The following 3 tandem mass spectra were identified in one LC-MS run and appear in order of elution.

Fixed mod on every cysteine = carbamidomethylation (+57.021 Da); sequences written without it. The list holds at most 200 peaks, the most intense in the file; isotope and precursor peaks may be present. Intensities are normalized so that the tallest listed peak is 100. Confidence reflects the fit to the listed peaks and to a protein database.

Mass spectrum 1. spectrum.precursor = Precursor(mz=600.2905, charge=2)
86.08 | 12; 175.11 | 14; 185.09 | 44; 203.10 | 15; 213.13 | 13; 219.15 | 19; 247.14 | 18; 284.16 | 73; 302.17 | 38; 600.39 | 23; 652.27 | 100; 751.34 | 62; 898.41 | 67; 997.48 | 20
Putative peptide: TTVFVGSSGCGK [0.90]
Modifications: only the fixed ones
Elemental formula: C50H82N14O18S
Calculated mass: 1198.5652 Da
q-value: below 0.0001
Precursor neutral mass: 1198.566 Da
Stretches of unproven order: G6-K12
Marked peaks:
652.27 → y7
751.34 → y8
898.41 → y9
997.48 → y10
203.10 → b2
302.17 → b3
185.09 → b2-H2O
284.16 → b3-H2O
175.11 → a2
219.15 → VF-CO internal
247.14 → VF internal

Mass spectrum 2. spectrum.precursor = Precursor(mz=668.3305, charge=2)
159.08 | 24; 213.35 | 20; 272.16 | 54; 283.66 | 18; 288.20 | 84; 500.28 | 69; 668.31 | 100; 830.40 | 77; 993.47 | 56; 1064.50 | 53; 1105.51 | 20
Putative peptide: TGLAYSQDPDIR [0.99]
Modifications: none
Elemental formula: C57H90N16O21
Calculated mass: 1334.6466 Da
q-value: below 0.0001
Precursor neutral mass: 1334.646 Da
Stretches of unproven order: T1-G2, S6-D8, P9-D10, I11-R12
Marked peaks:
288.20 → y2
500.28 → y4
830.40 → y7
993.47 → y8
1064.50 → y9
159.08 → b2
272.16 → b3

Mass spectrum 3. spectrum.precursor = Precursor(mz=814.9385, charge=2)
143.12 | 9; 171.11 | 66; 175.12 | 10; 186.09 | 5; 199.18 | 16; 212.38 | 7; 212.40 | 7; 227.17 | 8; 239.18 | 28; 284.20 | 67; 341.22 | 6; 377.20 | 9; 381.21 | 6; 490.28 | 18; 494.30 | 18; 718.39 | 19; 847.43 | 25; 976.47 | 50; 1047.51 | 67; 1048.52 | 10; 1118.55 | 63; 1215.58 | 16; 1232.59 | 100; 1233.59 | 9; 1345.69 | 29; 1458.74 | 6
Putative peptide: VALLNAAEEVELAMR [0.99]
Modifications: none
Elemental formula: C70H121N19O23S
Calculated mass: 1627.8603 Da
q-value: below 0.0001
Precursor neutral mass: 1627.862 Da
Stretches of unproven order: V1-A2, V10-E11, A13-M14
Marked peaks:
175.12 → y1
377.20 → y3
490.28 → y4
718.39 → y6
847.43 → y7
976.47 → y8
1047.51 → y9
1118.55 → y10
1232.59 → y11
1345.69 → y12
171.11 → b2
284.20 → b3
1215.58 → y11-NH3
494.30 → b5-NH3
143.12 → a2
186.09 → NA internal
199.18 → LL-CO internal
227.17 → LL internal
341.22 → LLN internal
1048.52 → y9 isotope
1233.59 → y11 isotope

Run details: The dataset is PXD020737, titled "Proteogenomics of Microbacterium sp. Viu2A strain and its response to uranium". The sample was prepared from Microbacterium sp. Shotgun proteomics of the bacterium Microbacterium sp. Viu2A exposed to 10 µM uranyl nitrate versus an unexposed control. Cells were sampled 30 min, 4 h and 24 h after exposure, and proteins were identified against a database derived from the strain's complete genome. Sample conditions: strain: Viu2A. The peptides come from proteins digested with trypsin. Tandem mass spectra were obtained on Q Exactive HF.